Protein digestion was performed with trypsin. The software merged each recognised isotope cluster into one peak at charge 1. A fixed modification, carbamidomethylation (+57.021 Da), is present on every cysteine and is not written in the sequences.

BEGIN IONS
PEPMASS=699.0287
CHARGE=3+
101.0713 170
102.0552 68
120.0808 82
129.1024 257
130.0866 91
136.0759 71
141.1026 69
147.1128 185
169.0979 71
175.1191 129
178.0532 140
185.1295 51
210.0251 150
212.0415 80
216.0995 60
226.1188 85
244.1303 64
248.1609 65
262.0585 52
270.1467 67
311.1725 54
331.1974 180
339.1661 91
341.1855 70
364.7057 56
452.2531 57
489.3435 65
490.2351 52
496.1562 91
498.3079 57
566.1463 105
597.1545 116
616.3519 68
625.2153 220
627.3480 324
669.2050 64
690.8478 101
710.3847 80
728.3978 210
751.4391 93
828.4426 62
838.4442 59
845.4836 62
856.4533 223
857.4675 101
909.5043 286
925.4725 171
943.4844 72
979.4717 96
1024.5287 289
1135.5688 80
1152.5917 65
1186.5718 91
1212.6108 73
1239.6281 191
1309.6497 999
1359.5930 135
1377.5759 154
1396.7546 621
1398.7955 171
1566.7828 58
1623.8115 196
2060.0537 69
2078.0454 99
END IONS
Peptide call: LRDLETQSQDGTFDKLTK, confident
Mods: none; Elemental formula: C89H147N25O33; Theoretical neutral mass: 2094.0593 Da; Error: +2.4 ppm; Intensity explained: 39%; Bond coverage: 11 of 17; Residues whose order the peaks leave open: L1-L4, G11-T12, F13-D14, K15-L16
Peak assignments: 627.35 is b5, 1024.53 is y9, 909.50 is y8, 129.10 is y1-H2O, 856.45 is b7, 728.40 is b6, 1239.63 is y11, 147.11 is y1, 925.47 is b8-H2O, 101.07 is immonium Q, 751.44 is y6, 1186.57 is b10, 130.09 is y1-NH3, 120.08 is immonium F, 710.38 is b6-H2O, 1135.57 is y10-NH3, 943.48 is b8, 102.06 is immonium E, 248.16 is y2, 489.34 is y4, 1152.59 is y10, 838.44 is b7-H2O, 498.31 is b4, 364.71 is b6²⁺